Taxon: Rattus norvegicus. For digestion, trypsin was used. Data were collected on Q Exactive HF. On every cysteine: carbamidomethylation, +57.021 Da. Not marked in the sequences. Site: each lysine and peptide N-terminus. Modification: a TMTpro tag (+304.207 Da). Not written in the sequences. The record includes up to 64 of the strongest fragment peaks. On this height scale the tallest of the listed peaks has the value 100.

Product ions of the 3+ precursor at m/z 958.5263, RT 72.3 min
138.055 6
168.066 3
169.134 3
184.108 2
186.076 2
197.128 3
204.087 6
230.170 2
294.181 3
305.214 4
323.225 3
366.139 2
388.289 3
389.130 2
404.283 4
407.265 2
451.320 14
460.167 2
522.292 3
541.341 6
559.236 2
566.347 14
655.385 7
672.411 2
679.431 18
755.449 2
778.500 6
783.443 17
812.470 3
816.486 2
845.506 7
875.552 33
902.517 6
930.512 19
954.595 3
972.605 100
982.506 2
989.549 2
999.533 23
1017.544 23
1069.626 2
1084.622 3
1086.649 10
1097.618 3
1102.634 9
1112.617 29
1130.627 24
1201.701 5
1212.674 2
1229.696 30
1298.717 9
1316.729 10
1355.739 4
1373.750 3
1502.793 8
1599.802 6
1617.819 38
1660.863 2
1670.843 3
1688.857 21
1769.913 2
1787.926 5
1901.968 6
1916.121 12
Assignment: VHNQFSLVSGEDAVNPPVIDK
Assignment confidence: 99%
Close rivals: none found
Modified residues: only the fixed ones
Molecular formula: C116[13C]14H207N29[15N]4O39
Monoisotopic mass: 2872.5580 Da
Mass error: -0.3 ppm
Protein's organism: Rattus norvegicus
Neutral mass: 2872.557 Da
Peak identities:
| m/z | ion |
|---|---|
| 169.13 | int(PV-CO) |
| 197.13 | int(PV) |
| 294.18 | int(PPV) |
| 305.21 | tag ion |
| 389.13 | int(SGED) |
| 404.28 | b1 |
| 407.27 | int(PPVI) |
| 451.32 | y1 |
| 522.29 | int(PPVID) |
| 541.34 | b2 |
| 566.35 | y2 |
| 655.39 | b3 |
| 679.43 | y3 |
| 755.45 | a4 |
| 778.50 | y4 |
| 783.44 | b4 |
| 875.55 | y5 |
| 902.52 | a5 |
| 930.51 | b5 |
| 954.60 | y6-H2O |
| 972.61 | y6 |
| 989.55 | a6 |
| 999.53 | b6-H2O |
| 1017.54 | b6 |
| 1069.63 | y7-NH3 |
| 1086.65 | y7 |
| 1102.63 | a7 |
| 1112.62 | b7-H2O |
| 1130.63 | b7 |
| 1201.70 | a8 |
| 1212.67 | b8-NH3 |
| 1229.70 | b8 |
| 1298.72 | b9-H2O |
| 1316.73 | b9 |
| 1355.74 | b10-H2O |
| 1373.75 | b10 |
| 1502.79 | b11 |
| 1599.80 | b12-H2O |
| 1617.82 | b12 |
| 1660.86 | a13 |
| 1670.84 | b13-H2O |
| 1688.86 | b13 |
| 1769.91 | b14-H2O |
| 1787.93 | b14 |
| 1901.97 | b15 |